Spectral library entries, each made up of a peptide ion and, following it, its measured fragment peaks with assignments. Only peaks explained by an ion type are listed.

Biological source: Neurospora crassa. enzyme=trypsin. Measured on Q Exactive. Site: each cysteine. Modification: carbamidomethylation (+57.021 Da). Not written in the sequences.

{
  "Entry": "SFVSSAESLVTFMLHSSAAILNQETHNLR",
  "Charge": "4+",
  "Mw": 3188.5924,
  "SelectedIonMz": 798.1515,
  "mz": [102.056, 110.072, 120.081, 131.082, 159.077, 159.113, 173.129, 175.119, 187.108, 199.072, 201.087, 201.124, 207.113, 217.083, 225.099, 228.098, 235.108, 246.109, 249.124, 251.151, 270.108, 288.119, 334.177, 375.153, 380.163, 402.246, 539.312, 640.355, 769.396, 837.429, 845.935, 897.453, 1011.499, 1041.523, 1083.041, 1092.058, 1124.582, 1141.579, 1237.671, 1241.644, 1308.708, 1379.736, 1466.774, 1553.807, 1690.871],
  "intensity": [4, 9, 24, 3, 6, 4, 5, 6, 7, 4, 7, 6, 100, 3, 3, 10, 56, 4, 5, 3, 6, 7, 8, 5, 3, 5, 6, 12, 9, 4, 9, 7, 17, 3, 3, 7, 15, 5, 6, 3, 6, 4, 7, 9, 4],
  "ann": ["immonium E", "immonium H", "immonium F", "internal SA-28", "internal SA", "internal VS-28", "internal SL-28", "y1", "internal VS", "internal ES-18", "internal AE", "internal SL", "a2", "internal ES", "internal HS", "internal SSA-18", "b2", "internal SSA", "internal TF", "internal LH", "internal SAE-18", "internal SAE", "b3", "internal SSAE", "internal TFM", "y3", "y4", "y5", "y6", "y15-17^2", "y15^2", "y7", "y8", "y18^2", "y19-18^2", "y19^2", "y9", "y20^2", "y10", "y22^2", "y11", "y12", "y13", "y14", "y15"]
}
Assignment confidence: high

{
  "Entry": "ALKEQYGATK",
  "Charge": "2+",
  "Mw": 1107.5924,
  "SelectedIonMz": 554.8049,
  "mz": [101.072, 102.056, 129.066, 129.103, 130.087, 136.076, 147.113, 157.134, 185.129, 230.150, 240.099, 242.188, 248.161, 258.109, 292.130, 319.197, 376.220, 442.264, 454.229, 462.745, 539.285, 649.327, 650.316, 667.341, 778.375, 779.360, 796.383, 907.454, 924.477],
  "intensity": [4, 3, 3, 100, 11, 9, 13, 29, 4, 4, 2, 4, 12, 2, 3, 4, 10, 4, 5, 10, 14, 5, 5, 8, 7, 2, 23, 2, 11],
  "ann": ["immonium Q", "immonium E", "internal GA", "y1-18", "y1-17", "immonium Y", "y1", "a2", "b2", "y2-18", "internal EQ-18", "internal LK", "y2", "internal EQ", "internal QY", "y3", "y4", "b4", "y8-17^2", "y8^2", "y5", "y6-18", "y6-17", "y6", "y7-18", "y7-17", "y7", "y8-17", "y8"]
}
Assignment confidence: high